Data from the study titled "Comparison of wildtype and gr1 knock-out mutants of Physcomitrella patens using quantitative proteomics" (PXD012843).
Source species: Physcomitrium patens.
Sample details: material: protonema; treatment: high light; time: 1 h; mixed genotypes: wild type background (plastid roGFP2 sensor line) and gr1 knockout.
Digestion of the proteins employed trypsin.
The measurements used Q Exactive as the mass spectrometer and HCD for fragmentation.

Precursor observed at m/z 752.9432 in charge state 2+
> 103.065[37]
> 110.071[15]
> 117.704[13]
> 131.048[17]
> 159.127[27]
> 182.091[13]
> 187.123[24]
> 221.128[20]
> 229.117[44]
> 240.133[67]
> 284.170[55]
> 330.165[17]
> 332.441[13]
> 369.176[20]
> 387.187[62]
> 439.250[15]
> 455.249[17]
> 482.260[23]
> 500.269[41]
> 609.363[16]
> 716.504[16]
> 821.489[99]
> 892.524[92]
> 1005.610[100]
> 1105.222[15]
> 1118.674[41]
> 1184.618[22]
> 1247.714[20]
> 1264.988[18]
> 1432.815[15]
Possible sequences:
1) GTVEIIAPVELVHK (confidence 0.90)
Modifications: none
Monoisotopic mass: 1503.8661 Da
Share of listed intensity explained: 71%
Peak identities: y9 1005.610 | y7 821.489 | y8 892.524 | b3-H2O 240.133 | b4 387.187 | y2 284.170 | internal VE 229.117 | y10 1118.674 | b5 500.269 | b5-H2O 482.260 | y11 1247.714 | b4-H2O 369.176 | internal TVE 330.165 | internal PVEL 439.250 | H immonium 110.071